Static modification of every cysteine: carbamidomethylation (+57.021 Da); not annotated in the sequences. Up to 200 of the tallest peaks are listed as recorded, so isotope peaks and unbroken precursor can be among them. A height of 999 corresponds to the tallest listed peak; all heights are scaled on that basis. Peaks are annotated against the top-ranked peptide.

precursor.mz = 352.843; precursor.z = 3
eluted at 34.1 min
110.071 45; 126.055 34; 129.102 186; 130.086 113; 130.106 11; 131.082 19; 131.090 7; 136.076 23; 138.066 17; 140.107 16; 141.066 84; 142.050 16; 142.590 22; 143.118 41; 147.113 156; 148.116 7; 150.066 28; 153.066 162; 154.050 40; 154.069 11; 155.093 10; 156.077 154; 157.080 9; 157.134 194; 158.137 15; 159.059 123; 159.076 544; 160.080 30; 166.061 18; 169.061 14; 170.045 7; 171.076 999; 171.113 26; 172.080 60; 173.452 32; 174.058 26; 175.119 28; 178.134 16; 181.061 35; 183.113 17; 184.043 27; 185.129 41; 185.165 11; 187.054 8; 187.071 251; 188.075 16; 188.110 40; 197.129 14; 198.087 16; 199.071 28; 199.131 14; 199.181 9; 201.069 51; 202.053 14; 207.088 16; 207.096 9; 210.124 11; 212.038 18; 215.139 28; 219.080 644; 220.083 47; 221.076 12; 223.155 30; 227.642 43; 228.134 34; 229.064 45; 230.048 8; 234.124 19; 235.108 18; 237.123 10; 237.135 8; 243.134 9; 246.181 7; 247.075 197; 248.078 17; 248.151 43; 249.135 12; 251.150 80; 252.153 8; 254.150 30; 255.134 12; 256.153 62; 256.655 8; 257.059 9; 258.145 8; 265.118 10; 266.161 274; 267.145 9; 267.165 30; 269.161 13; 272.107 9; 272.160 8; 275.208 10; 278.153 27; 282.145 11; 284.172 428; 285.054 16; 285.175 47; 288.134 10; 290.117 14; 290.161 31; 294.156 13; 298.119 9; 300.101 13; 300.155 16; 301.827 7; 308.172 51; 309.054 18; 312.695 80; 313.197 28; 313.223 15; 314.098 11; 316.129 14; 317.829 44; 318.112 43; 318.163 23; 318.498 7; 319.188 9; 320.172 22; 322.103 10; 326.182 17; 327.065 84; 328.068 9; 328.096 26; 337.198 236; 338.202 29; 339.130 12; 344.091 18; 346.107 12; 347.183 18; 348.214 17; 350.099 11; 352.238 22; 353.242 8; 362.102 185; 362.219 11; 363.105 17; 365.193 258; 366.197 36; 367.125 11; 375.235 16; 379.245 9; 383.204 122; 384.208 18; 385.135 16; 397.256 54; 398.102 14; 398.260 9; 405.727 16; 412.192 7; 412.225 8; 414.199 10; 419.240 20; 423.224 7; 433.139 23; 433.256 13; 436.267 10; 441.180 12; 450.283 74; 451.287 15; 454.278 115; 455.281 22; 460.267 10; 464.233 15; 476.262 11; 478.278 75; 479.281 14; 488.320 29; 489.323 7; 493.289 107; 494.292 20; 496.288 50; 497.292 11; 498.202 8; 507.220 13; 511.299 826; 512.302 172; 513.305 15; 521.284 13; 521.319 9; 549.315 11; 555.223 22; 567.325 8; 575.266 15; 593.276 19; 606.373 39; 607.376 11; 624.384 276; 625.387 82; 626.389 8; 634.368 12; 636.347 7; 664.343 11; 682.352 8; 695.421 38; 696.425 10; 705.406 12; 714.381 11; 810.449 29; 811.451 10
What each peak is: {"511.30": "y5", "219.08": "a2", "284.17": "y2", "624.38": "y6", "266.16": "y2-18", "365.19": "internal GGLH", "247.08": "b2", "129.10": "y1-18", "362.10": "b3", "512.30": "y5 isotope", "147.11": "y1", "454.28": "y4", "130.09": "y1-17", "625.39": "y6 isotope", "312.70": "y6(2+)", "256.15": "y5(2+)", "397.26": "y3", "308.17": "internal GLH", "220.08": "a2 isotope", "285.18": "y2 isotope", "229.06": "b2-18", "110.07": "imm(H)", "227.64": "y4(2+)", "318.11": "internal MDA", "695.42": "y7", "366.20": "internal GGLH isotope", "228.13": "internal LGG", "267.17": "y2-18 isotope", "810.45": "y8", "313.20": "y6(2+) isotope", "433.14": "b4", "142.59": "y2(2+)", "455.28": "y4 isotope", "344.09": "b3-18", "348.21": "y7(2+)", "248.08": "b2 isotope", "363.11": "b3 isotope", "300.16": "internal DAL", "405.73": "y8(2+)", "513.31": "y5 2nd isotope", "199.13": "y3(2+)", "130.11": "y1-18 isotope", "696.43": "y7 isotope", "811.45": "y8 isotope", "436.27": "y4-18", "379.25": "y3-18", "267.15": "y2-17", "398.26": "y3 isotope", "626.39": "y6 2nd isotope", "256.66": "y5(2+) isotope", "131.09": "y1-17 isotope", "148.12": "y1 isotope"}
Possible identities:
  DMDALGGLHK	almost certain, 99%
Modified residues: none
Calculated mass: 1055.5070 Da
Backbone bonds with an ion: 8 of 9

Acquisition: Species listed for the study: Sulfurospirillum multivorans and Sulfurospirillum cavolei NBRC 109482. Proteins were cut into peptides with trypsin. MS/MS on Orbitrap Fusion, fragmentation by HCD.